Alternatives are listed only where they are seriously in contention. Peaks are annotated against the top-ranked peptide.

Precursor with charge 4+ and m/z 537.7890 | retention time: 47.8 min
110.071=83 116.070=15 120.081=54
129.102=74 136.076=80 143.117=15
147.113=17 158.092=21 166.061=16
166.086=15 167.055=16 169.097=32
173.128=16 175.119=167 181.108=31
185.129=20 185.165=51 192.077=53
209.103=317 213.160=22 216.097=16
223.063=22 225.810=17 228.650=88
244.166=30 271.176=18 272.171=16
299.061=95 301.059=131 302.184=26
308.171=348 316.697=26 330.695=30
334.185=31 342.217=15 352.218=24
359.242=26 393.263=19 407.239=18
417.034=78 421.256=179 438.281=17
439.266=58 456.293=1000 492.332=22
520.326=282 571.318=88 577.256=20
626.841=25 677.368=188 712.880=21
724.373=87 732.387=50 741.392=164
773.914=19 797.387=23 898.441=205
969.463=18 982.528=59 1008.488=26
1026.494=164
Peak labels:
- 110.071: imm H
- 158.092: y1-NH3
- 169.097: PA internal
- 175.119: y1
- 181.108: a2
- 185.129: AL internal
- 185.165: VI-CO internal
- 209.103: b2
- 213.160: VI internal
- 216.097: TN internal
- 228.650: y4++
- 271.176: y2-NH3
- 308.171: b3
- 334.185: b6++
- 342.217: y3-NH3
- 359.242: y3
- 393.263: a4
- 421.256: b4
- 438.281: y4-H2O
- 439.266: y4-NH3
- 456.293: y4
- 492.332: a5
- 520.326: b5
- 571.318: y5
- 626.841: y11++
- 677.368: y12++
- 712.880: y13++
- 724.373: b7
- 732.387: y14-H2O++
- 741.392: y14++
- 982.528: y9
ID: AHVIVM(+15.99)GATNRPNSIDPALR - confident, 99%
Molecular formula: C91H154N30O28S
Calculated mass: 2147.1270 Da
Precursor error: -0.0 ppm
Share of listed intensity explained: 72%
Neutral mass: 2147.127 Da
Order not shown by the fragments: A1-H2, N10-R11, P12-I15, A18-L19

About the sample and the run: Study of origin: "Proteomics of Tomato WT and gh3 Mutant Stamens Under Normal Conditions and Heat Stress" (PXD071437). The specimen is from Solanum lycopersicum. Experimental condition: strain: Micro-Tom; material: stamens from 10 mm floral buds. The proteins underwent trypsin digestion. These spectra were measured on Q Exactive.